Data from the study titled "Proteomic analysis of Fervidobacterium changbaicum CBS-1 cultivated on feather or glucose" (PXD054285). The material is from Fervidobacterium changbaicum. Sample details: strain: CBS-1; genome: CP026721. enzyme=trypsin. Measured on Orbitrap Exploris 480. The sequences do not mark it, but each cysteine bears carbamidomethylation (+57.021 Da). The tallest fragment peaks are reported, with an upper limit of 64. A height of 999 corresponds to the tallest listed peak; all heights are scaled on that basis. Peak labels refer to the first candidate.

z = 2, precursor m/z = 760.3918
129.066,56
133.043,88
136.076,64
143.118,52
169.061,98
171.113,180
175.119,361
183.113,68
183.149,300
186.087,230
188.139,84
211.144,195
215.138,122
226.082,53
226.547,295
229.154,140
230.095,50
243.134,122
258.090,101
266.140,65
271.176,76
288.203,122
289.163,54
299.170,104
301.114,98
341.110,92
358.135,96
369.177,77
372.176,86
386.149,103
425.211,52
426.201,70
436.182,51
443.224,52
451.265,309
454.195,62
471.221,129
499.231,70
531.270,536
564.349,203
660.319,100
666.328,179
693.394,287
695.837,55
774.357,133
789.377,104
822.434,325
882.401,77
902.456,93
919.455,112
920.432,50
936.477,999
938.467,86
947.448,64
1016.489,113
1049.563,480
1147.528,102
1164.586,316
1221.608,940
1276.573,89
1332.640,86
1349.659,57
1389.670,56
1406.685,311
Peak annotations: imm(Y) (136.076); a(2) (143.118); b(2) (171.113); y(1) (175.119); int. GQ (186.087); int. EI-CO (215.138); int. EI (243.134); a(3) (271.176); y(2) (288.203); b(3) (299.170); int. QGD (301.114); int. GQGD (358.135); int. EEI (372.176); a(5) (443.224); y(3) (451.265); b(5)-NH3 (454.195); b(5) (471.221); y(4) (564.349); y(11)-H2O(2+) (666.328); y(5) (693.394); y(6) (822.434); y(7)-NH3 (919.455); y(7) (936.477); y(8) (1049.563); y(9) (1164.586); y(10) (1221.608); y(11)-NH3 (1332.640); y(11) (1349.659); y(12)-NH3 (1389.670); y(12) (1406.685)
ID: IGQGDINEEIYLR
Probability: 0.99
Other possibilities: n/a
Modified residues: none; Elemental formula: C66H106N18O23; Precursor mass error: +0.8 ppm; Protein: ABC transporter permease (CBS1_04830, A0ABX5QRX3)